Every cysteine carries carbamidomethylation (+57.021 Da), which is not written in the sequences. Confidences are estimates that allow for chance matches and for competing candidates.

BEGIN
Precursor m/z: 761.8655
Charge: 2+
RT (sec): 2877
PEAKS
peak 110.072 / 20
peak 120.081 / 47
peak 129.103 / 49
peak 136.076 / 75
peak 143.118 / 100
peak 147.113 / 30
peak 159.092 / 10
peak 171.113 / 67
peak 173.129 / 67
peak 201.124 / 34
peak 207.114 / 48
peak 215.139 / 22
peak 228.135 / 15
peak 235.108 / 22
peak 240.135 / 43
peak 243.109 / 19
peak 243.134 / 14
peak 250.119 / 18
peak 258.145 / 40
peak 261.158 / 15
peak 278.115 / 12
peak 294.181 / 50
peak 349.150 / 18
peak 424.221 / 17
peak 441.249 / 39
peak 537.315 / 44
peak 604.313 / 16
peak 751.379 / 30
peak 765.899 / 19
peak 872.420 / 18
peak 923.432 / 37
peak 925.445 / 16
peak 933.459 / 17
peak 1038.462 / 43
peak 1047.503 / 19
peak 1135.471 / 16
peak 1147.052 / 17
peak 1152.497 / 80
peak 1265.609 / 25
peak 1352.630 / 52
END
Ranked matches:
1. AVSLNDGDFYFFK (confidence 0.99)
Modified residues: none | Chemical formula: C73H99N15O21 | Mass error: +1.6 ppm | Bonds covered: 10 of 12 | Source protein: Matrix metalloproteinase-28 (MMP28, Q9H239) | Location: 377-389 | Organism: Homo sapiens
Ions assigned:
147.11: y1 +K
294.18: y2 +F
441.25: y3 +F
604.31: y4 +Y
751.38: y5 +F
923.43: y7 +GD
1038.46: y8 +D
1152.50: y9 +N
1352.63: y11 +SL
171.11: b2 +AV
258.15: b3 +S
129.10: y1-H2O
424.22: y3-NH3
1135.47: y9-NH3
240.14: b3-H2O
143.12: a2
173.13: SL-CO internal
201.12: SL internal
228.14: LN internal
120.08: F immonium
136.08: Y immonium

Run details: Source organism: Homo sapiens. How were the ions fragmented? By HCD.